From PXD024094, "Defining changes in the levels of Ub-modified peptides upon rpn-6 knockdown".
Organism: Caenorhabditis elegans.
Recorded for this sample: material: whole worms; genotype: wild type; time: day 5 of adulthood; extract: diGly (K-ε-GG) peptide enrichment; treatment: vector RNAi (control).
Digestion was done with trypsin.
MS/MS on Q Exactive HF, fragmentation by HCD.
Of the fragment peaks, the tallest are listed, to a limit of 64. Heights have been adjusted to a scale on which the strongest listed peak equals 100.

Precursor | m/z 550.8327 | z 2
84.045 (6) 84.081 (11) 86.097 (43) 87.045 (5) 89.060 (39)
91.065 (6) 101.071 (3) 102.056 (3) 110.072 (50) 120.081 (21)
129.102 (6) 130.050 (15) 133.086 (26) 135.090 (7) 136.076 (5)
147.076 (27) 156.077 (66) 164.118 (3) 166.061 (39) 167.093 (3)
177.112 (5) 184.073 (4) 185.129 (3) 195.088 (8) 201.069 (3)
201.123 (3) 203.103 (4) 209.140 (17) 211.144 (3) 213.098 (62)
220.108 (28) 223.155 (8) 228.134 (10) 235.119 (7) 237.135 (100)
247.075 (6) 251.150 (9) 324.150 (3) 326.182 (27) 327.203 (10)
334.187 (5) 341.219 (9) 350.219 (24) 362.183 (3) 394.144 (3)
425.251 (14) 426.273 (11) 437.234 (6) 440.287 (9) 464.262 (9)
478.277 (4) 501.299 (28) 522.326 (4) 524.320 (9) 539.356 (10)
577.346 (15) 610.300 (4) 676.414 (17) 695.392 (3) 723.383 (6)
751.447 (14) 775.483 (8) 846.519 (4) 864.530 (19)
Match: VHINIVVIGH (prob. 0.99)
Monoisotopic mass: 1099.6502 Da; Precursor error: +0.6 ppm; Matched intensity: 64%; Bond coverage: 9 of 9; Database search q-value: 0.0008; Protein match: Elongation factor 1-alpha (eef-1A.1, P53013); Residues: 6-15; Residues whose order the peaks leave open: none
Fragment assignments: 237.14 = b2; 156.08 = y1; 213.10 = y2; 110.07 = imm(H); 86.10 = imm(L/I); 501.30 = y9++; 326.18 = y3; 350.22 = b3; 864.53 = y8; 676.41 = b6; 209.14 = a2; 577.35 = b5; 751.45 = y7; 425.25 = y4; 426.27 = internal-NIVV; 228.13 = internal-IN; 327.20 = internal-NIV; 440.29 = internal-INIV; 464.26 = b4; 524.32 = y5; 341.22 = internal-INI; 251.15 = internal-HI; 775.48 = b7; 223.16 = internal-HI-CO; 195.09 = y2-H2O; 478.28 = internal-HINI